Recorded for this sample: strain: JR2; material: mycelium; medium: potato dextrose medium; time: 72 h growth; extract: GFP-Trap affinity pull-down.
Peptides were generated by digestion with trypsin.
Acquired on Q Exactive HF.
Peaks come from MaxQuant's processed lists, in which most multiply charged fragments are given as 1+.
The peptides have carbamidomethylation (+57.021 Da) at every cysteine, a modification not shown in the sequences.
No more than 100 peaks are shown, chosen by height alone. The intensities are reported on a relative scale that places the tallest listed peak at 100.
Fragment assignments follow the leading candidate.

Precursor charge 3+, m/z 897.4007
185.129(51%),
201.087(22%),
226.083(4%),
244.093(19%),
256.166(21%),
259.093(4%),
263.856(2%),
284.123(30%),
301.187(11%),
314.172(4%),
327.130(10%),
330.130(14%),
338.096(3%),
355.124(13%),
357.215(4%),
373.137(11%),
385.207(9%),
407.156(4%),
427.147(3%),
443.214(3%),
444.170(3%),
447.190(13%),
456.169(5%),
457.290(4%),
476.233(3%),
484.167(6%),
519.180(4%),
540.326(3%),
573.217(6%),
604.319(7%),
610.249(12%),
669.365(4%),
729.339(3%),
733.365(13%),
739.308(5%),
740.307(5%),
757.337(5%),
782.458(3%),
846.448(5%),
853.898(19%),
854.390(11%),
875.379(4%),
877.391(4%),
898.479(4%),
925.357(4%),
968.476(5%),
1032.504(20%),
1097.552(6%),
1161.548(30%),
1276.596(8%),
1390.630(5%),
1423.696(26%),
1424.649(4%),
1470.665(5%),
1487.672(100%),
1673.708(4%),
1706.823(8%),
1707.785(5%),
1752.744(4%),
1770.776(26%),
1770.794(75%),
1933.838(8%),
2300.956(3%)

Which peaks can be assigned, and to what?
- y3, 301.187
- y4, 457.290
- y5, 604.319
- y6, 733.365
- y7, 846.448
- y9, 1032.504
- y10, 1161.548
- y11, 1276.596
- y12, 1390.630
- y13, 1487.672
- y15, 1673.708
- y16, 1770.794
- y17, 1933.838
- b2, 185.129
- b3, 256.166
- b4, 385.207
- b7, 757.337
- y5-CH4SO, 540.326
- y6-CH4SO, 669.365
- y10-CH4SO, 1097.552
- y13-NH3, 1470.665
- y16-NH3²⁺, 877.391
- b7-NH3, 740.307
- a4, 357.215
- a7, 729.339
- int(AE), 201.087
- int(EN-H2O), 226.083
- int(EN), 244.093
- int(EE), 259.093
- int(PGE), 284.123
- int(LAE), 314.172
- int(PND), 327.130
- int(AEE), 330.130
- int(EEN-H2O), 355.124
- int(EEN), 373.137
- int(NEY), 407.156
- int(LAEE), 443.214
- int(AEEN), 444.170
- int(EYPG), 447.190
- int(EPND), 456.169
- int(PGEPND), 610.249

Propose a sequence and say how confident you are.
ALAEENEYPGEPNDEGEIEM[Oxidation]RPGK (secure, 99%)